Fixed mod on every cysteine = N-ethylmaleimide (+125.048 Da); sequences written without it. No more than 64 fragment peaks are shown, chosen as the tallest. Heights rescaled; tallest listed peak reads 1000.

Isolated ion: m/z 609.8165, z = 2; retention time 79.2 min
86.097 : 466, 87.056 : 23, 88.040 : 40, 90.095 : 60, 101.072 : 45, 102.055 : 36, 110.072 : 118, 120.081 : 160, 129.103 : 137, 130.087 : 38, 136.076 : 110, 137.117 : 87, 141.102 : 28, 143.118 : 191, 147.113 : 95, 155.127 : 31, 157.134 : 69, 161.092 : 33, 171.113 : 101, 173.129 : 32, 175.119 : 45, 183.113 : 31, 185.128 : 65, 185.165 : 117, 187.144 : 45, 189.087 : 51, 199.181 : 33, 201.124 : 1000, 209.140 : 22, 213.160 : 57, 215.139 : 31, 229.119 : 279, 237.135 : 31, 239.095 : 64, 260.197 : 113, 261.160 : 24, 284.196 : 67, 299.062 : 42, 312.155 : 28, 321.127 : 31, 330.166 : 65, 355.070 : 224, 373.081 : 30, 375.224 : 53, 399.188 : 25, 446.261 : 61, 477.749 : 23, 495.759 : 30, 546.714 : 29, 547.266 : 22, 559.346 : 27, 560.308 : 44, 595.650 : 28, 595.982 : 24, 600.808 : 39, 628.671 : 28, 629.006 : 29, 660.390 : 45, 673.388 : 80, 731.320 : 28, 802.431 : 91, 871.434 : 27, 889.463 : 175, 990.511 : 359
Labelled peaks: Imm-L/I = 86.097, Imm-N = 87.056, a1 = 88.040, Imm-E = 102.055, y1-H2O = 129.103, y1-NH3 = 130.087, y1 = 147.113, internal-LA-CO = 157.134, internal-TS-CO = 161.092, internal-LA = 185.128, internal-IT-CO = 187.144, internal-TS = 189.087, a2 = 201.124, internal-IT = 215.139, b2 = 229.119, y2 = 260.197, b3-H2O = 312.155, b3 = 330.166, y3 = 375.224, b4-H2O = 399.188, y4 = 446.261, y9++ = 495.759, y5 = 559.346, parent-H2O++ = 600.808, y6 = 673.388, y7 = 802.431, y8 = 889.463, y9 = 990.511
Sequences that fit:
1) DITSENLADIK - 99%
Formula: C51H87N13O21 | Monoisotopic mass: 1217.6139 Da | Intensity explained: 63% | Bonds covered: 9 of 10 | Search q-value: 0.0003 | From protein: E3 ubiquitin-protein ligase ariadne-1 (ari-1, Q94981) | Protein positions: 459-469 | Neutral mass: 1217.618 Da | Residues whose order the peaks leave open: D1-I2

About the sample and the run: Organism: Drosophila melanogaster. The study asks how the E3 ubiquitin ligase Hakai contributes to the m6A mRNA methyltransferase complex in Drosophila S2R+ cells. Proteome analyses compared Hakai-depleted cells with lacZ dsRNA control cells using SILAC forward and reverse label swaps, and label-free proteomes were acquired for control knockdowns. Experimental condition: strain: S2R+; material: cells; silac mix: Hakai knockdown (heavy) vs lacZ control knockdown (light), forward. enzyme=trypsin. Data were collected with HCD fragmentation on Q Exactive Plus.